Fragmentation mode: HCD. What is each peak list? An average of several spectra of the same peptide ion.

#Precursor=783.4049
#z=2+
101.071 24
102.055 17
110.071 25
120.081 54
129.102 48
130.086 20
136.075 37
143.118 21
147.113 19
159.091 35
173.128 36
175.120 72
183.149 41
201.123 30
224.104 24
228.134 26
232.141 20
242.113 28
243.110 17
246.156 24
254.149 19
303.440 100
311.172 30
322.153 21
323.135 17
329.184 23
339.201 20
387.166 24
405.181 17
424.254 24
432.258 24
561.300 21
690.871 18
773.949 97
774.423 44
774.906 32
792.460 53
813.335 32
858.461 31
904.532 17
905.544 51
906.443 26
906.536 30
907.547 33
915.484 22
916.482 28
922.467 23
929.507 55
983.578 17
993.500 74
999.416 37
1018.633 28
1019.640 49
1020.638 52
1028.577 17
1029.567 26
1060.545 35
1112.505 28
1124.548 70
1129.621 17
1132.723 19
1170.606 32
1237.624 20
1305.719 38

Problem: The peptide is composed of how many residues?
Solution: It contains 15 residues.

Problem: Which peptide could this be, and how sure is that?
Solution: GLGTLMAM[Oxidation]TLESVAR
Confidence: 99%
Competing matches: none

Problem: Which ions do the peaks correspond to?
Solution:
175.12,y1 +R
246.16,y2 +A
432.26,y4 +SV
561.30,y5 +E
922.47,y8 +M[Oxidation]TL
993.50,y9 +A
1124.55,y10 +M
1237.62,y11 +L
228.13,b3 +GLG
329.18,b4 +T
858.46,y8-CH4SO
929.51,y9-CH4SO
1060.55,y10-CH4SO
311.17,b4-H2O
424.25,b5-H2O
143.12,a2
102.06,imm E

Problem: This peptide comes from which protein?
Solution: Probable acyltransferase FabY (fabY, P0ADQ2), residues 100 to 114.